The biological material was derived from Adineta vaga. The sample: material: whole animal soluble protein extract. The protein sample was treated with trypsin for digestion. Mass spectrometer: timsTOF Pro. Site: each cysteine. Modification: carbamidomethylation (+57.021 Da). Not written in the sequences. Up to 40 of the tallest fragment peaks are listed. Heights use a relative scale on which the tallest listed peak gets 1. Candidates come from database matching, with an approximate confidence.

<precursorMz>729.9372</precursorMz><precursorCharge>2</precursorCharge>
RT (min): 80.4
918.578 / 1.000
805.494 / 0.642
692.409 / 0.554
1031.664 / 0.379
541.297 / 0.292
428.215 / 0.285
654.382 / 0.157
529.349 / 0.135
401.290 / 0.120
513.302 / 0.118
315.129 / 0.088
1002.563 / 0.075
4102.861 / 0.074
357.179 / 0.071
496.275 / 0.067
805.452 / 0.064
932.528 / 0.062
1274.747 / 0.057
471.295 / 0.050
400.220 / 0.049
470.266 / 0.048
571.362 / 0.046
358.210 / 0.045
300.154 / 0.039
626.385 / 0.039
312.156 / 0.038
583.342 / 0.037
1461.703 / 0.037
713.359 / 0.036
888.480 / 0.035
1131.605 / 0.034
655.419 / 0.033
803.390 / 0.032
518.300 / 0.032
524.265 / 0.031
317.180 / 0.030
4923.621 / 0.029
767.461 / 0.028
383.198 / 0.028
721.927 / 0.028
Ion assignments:
- y3, 401.290
- y4, 529.349
- y5, 692.409
- y6, 805.494
- y7, 918.578
- y8, 1031.664
- y10, 1274.747
- b3, 300.154
- b4, 428.215
- b5, 541.297
- b6, 654.382
- b7, 767.461
- b5-NH3, 524.265
- a4, 400.220
- a5, 513.302
- a6, 626.385
- ADQ internal, 315.129
- DQI internal, 357.179
- ILYQ internal, 518.300
Candidate peptides:
1. IADQIILYQIIR (99%)
Modified residues: none
Precursor mass error: -0.5 ppm
Intensity explained: 82%
Backbone bonds with an ion: 8 of 11
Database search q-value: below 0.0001
Observed mass: 1457.860 Da
Order not shown by the fragments: I1-A2, I10-R12